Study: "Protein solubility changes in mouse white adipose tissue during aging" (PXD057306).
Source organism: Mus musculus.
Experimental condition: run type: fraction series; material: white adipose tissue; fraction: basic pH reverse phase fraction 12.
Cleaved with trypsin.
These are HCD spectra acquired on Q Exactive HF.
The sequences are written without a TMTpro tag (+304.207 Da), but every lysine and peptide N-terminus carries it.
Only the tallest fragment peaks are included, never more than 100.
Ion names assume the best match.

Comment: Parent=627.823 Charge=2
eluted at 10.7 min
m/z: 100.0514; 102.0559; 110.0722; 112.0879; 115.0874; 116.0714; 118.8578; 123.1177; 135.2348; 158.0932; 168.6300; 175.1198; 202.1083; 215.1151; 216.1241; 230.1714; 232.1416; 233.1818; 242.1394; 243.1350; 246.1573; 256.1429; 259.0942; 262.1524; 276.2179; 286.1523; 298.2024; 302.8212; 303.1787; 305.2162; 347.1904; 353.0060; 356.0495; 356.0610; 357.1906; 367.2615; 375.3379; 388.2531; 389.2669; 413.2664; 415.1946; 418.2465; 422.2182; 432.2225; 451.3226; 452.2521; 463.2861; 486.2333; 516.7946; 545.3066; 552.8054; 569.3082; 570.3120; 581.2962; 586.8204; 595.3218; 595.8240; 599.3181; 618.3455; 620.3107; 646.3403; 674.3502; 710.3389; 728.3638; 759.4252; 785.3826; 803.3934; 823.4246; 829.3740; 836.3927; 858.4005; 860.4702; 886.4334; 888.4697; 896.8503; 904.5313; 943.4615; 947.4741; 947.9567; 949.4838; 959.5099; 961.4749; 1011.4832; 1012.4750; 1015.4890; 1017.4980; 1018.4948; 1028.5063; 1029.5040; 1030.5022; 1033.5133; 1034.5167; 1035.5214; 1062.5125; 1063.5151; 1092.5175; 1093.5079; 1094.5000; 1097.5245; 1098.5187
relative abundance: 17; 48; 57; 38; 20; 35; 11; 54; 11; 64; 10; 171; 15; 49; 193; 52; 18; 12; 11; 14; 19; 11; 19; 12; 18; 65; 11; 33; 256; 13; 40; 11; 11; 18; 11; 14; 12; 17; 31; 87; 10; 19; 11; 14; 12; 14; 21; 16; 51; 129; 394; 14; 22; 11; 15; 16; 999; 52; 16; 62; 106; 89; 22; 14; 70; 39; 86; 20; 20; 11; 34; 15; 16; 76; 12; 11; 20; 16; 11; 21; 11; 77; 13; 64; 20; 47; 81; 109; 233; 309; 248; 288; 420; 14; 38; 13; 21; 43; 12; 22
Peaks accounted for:
y1	175.1198
y2	232.1416
y3	303.1787
y4	432.2225
y5	545.3066
y6	674.3502
y7	803.3934
b1	452.2521
b2	581.2962
b3	710.3389
b4	823.4246
y1-NH3	158.0932
y2-NH3	215.1151
y3-NH3	286.1523
y4-NH3	415.1946
y7-H2O	785.3826
b3-CH4SO	646.3403
b4-CH4SO	759.4252
b5-CH4SO	888.4697
b6-CH4SO	959.5099
b7-H2O	1062.5125
parent-CH4SO^2+	595.8240
Imm-E	102.0559
Imm-R-NH3	112.0879
tag ion	305.2162
Peptide: M[Oxidation]EELEAGR
Posterior probability: 0.99
Molecular formula: C45[13C]7H88N12[15N]2O19S
Calculated mass: 1253.6246 Da
Matched intensity: 39%
Bond coverage: 7 of 7
Protein's organism: Mus musculus
Measured neutral mass: 1253.631 Da